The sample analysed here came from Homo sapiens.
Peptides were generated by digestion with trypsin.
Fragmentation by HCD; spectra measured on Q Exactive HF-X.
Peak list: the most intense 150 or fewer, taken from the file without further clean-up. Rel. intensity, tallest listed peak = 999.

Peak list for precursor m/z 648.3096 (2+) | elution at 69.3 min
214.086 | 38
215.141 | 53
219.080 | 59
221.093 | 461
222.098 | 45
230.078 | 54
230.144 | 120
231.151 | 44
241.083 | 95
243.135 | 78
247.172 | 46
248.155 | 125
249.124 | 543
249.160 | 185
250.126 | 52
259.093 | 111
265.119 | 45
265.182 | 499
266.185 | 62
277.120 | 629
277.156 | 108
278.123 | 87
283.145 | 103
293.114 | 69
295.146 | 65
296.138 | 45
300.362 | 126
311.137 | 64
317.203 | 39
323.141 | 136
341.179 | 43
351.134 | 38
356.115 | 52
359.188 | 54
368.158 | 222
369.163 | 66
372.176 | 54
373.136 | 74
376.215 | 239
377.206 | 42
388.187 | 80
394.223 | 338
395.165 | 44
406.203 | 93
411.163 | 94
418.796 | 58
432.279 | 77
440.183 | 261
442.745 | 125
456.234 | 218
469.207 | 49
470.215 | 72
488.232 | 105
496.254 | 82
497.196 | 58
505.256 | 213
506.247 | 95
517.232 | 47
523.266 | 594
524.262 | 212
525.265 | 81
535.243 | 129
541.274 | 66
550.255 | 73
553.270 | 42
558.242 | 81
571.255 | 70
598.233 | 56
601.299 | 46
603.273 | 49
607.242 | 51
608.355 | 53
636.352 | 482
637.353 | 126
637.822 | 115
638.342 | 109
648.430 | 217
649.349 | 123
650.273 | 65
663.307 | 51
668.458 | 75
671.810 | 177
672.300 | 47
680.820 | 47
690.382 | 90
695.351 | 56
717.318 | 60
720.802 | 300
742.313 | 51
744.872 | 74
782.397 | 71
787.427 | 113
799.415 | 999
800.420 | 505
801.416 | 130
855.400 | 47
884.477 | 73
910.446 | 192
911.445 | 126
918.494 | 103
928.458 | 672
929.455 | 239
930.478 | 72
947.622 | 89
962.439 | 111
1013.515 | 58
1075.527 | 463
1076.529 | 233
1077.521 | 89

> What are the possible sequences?
#1 GYFEYIEENK(+4.03): 99%

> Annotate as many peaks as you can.
mz,ion
215.141,int. IE-28
221.093,b2
222.098,b2 M+1
241.083,int. EE-18
243.135,int. IE
247.172,y2-18
248.155,y2-17
249.124,int. FE-28
249.160,int. YI-28
250.126,int. FE-28 M+1
259.093,int. EE
265.119,int. EY-28
265.182,y2
266.185,y2 M+1
277.120,int. FE
277.156,int. YI
278.123,int. FE M+1
283.145,int. YF-28
293.114,int. EY
311.137,int. YF
368.158,b3
369.163,b3 M+1
372.176,int. IEE
373.136,int. EEN
376.215,y3-18
394.223,y3
440.183,int. YFE
505.256,y4-18
523.266,y4
535.243,int. EYIE
553.270,int. FEYI
636.352,y5
637.353,y5 M+1
799.415,y6
800.420,y6 M+1
910.446,y7-18
911.445,y7-18 M+1
928.458,y7
929.455,y7 M+1
1075.527,y8
1076.529,y8 M+1

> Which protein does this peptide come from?
Heterogeneous nuclear ribonucleoprotein U (HNRNPU, Q00839), residues 256 to 265.

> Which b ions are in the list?
b2 and b3.

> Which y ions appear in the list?
y2, y3, y4, y5, y6, y7 and y8.